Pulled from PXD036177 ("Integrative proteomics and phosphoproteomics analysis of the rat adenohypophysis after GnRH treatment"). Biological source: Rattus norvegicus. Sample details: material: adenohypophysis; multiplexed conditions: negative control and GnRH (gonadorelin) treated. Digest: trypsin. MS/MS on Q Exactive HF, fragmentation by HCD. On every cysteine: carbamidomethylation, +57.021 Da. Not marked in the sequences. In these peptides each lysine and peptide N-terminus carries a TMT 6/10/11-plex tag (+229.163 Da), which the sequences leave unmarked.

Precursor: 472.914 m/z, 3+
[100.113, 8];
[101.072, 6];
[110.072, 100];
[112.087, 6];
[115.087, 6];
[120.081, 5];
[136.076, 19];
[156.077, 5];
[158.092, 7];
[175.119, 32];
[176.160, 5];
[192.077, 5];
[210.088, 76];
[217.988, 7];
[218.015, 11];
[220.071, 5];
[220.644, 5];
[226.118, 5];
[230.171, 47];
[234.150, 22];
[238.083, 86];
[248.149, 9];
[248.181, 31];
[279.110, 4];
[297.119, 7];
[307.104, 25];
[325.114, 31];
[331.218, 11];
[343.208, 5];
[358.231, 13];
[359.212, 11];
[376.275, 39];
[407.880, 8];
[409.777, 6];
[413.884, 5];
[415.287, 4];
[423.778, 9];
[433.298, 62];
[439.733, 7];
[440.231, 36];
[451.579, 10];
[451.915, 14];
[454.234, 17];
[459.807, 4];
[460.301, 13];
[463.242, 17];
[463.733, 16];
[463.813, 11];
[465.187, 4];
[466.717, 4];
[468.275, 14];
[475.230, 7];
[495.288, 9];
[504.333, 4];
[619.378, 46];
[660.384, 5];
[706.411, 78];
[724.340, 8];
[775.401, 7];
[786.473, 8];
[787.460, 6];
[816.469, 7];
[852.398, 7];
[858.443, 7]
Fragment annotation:
* 175.12 = y1
* 343.21 = y3
* 724.34 = y5
* 852.40 = y6
* 475.23 = y7^2
* 331.22 = b1
* 468.28 = b2
* 158.09 = y1-NH3
* 466.72 = y7-NH3^2
* 101.07 = immonium Q
* 110.07 = immonium H
* 112.09 = immonium R-NH3
* 136.08 = immonium Y
* 230.17 = tag ion
Hits:
1. THPQW[+31.9898]YPAR - more likely than not, 65%
Measured neutral mass: 1415.720 Da